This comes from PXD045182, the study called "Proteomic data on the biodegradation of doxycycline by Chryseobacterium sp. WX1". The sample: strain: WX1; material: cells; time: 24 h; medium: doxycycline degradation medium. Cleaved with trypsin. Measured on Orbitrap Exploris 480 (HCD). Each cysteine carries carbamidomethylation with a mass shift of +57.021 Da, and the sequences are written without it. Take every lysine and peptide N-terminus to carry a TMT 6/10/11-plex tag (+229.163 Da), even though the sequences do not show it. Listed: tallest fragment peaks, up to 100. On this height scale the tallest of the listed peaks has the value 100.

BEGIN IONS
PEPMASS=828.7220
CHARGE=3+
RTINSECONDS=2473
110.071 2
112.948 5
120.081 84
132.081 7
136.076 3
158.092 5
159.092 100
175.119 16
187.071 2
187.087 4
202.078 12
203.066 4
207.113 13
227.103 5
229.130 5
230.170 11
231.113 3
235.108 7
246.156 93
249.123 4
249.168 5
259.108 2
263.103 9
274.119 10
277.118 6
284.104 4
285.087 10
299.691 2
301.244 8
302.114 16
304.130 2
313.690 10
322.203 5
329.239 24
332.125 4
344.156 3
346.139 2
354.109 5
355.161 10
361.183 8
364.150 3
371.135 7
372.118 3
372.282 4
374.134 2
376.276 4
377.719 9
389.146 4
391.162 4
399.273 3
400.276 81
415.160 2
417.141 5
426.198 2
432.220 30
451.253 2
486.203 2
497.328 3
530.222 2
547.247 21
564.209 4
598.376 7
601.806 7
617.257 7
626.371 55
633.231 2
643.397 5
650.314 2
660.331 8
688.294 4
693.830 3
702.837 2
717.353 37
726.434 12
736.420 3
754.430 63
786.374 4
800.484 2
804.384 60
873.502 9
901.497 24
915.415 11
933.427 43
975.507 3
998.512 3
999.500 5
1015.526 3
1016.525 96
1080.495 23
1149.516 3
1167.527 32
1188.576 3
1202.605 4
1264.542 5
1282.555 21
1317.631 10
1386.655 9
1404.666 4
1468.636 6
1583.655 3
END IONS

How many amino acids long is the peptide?
Number of residues: 20.

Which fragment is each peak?
175.119 [y1] | 246.156 [y2] | 361.183 [y3] | 432.220 [y4] | 547.247 [y5] | 660.331 [y6] | 717.353 [y7] | 804.384 [y8] | 933.427 [y9] | 1080.495 [y10] | 1167.527 [y11] | 1282.555 [y12] | 1468.636 [y13] | 1583.655 [y14] | 329.239 [b1] | 400.276 [b2] | 497.328 [b3] | 626.371 [b4] | 754.430 [b5] | 901.497 [b6] | 1016.525 [b7] | 1202.605 [b8] | 1317.631 [b9] | 1404.666 [b10] | 158.092 [y1-NH3] | 229.130 [y2-NH3] | 344.156 [y3-NH3] | 530.222 [y5-NH3] | 786.374 [y8-H2O] | 915.415 [y9-H2O] | 1149.516 [y11-H2O] | 1264.542 [y12-H2O] | 736.420 [b5-H2O] | 998.512 [b7-H2O] | 999.500 [b7-NH3] | 1386.655 [b10-H2O] | 301.244 [a1] | 372.282 [a2] | 598.376 [a4] | 726.434 [a5] | 873.502 [a6] | 187.071 [int. DA] | 203.066 [int. DS] | 207.113 [int. SF-CO] | 227.103 [int. PE] | 235.108 [int. SF] | 249.123 [int. FE-CO] | 259.108 [int. FE-H2O] | 263.103 [int. FD] | 274.119 [int. DW-CO] | 277.118 [int. FE] | 302.114 [int. DW] | 346.139 [int. SFE-H2O] | 355.161 [int. PEQ] | 364.150 [int. SFE] | 371.135 [int. WDS-H2O] | 389.146 [int. WDS] | 391.162 [int. QFD] | 417.141 [int. DWD] | 426.198 [int. APEQ] | 564.209 [int. FDWD] | 617.257 [int. PEQFD] | 120.081 [F immonium] | 159.092 [W immonium] | 230.170 [intact tag]

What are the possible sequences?
* VAPEQFDWDSFESGLDADAR | high, 99%

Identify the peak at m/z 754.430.
m/z: 754.430 | Ion: b5 | Description: the first 5 residues (VAPEQ), charge 1+